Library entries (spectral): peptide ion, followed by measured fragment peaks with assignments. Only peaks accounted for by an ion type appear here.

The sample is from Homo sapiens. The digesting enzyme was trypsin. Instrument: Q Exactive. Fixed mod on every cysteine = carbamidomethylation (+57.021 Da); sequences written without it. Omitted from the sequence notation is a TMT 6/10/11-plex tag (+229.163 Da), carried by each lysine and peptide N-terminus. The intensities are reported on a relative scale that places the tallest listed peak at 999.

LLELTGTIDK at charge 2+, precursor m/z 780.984
(215.139 40) [int. LT], (230.170 999) [intact tag], (315.259 223) [a1], (343.254 374) [b1], (376.276 619) [y1],
(428.345 49) [a2], (456.338 210) [b2], (491.302 137) [y2], (557.385 90) [a3], (585.382 396) [b3],
(604.387 51) [y3], (698.465 177) [b4], (705.434 54) [y4], (762.457 151) [y5], (799.514 102) [b5],
(856.535 67) [b6], (863.504 172) [y6], (939.571 43) [b7-H2O], (957.585 86) [b7], (976.589 108) [y7],
(1052.658 40) [b8-H2O], (1105.635 90) [y8], (1185.695 106) [b9], (1218.715 77) [y9]
How sure: 99%

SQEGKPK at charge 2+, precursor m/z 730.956
(230.170 999) [intact tag], (289.207 50) [a1], (317.202 116) [b1], (376.276 72) [y1], (417.265 79) [a2],
(444.305 57) [y4++], (445.261 121) [b2], (473.328 655) [y2], (546.306 80) [a3], (574.302 160) [b3],
(631.325 95) [b4], (887.605 118) [y4], (960.586 254) [a5], (988.580 241) [b5], (1016.647 82) [y5],
(1144.703 36) [y6]
How sure: 99%

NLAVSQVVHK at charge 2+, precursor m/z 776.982
(101.071 44) [immonium Q], (110.071 209) [immonium H], (216.098 129) [int. SQ], (230.170 999) [intact tag], (297.155 44) [int. VSQ-H2O],
(315.166 143) [int. VSQ], (316.218 230) [a1], (344.213 815) [b1], (376.275 511) [y1], (429.302 363) [a2],
(457.297 654) [b2], (500.339 129) [a3], (513.334 523) [y2], (528.334 793) [b3], (599.407 86) [a4],
(612.402 182) [y3], (627.402 371) [b4], (696.424 120) [b5-H2O], (711.471 75) [y4], (714.434 234) [b5],
(814.498 100) [a6], (824.483 156) [b6-H2O], (842.492 365) [b6], (913.567 49) [a7], (926.560 71) [y6],
(941.562 223) [b7], (1040.628 86) [b8]
How sure: 99%

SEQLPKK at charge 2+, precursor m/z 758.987
(230.170 999) [intact tag], (289.207 76) [a1], (317.202 187) [b1], (376.276 464) [y1], (446.244 94) [b2],
(546.309 50) [a3], (574.303 134) [b3], (659.393 42) [a4], (687.386 47) [b4], (830.586 115) [y3]
How sure: 95%

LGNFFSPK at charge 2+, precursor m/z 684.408
(120.081 102) [immonium F], (230.170 999) [intact tag], (315.259 183) [a1], (319.139 29) [int. GNF], (343.255 218) [b1],
(376.276 170) [y1], (400.275 117) [b2], (473.328 709) [y2], (486.322 63) [a3], (514.319 245) [b3],
(542.351 27) [y3-H2O], (560.360 223) [y3], (633.392 193) [a4], (661.388 228) [b4], (675.404 20) [precursor-H2O++],
(675.896 64) [precursor-NH3++], (707.430 103) [y4], (780.459 122) [a5], (808.457 161) [b5], (854.499 43) [y5],
(867.491 79) [a6], (877.476 25) [b6-H2O], (895.487 174) [b6], (968.544 30) [y6], (1025.565 87) [y7]
How sure: 99%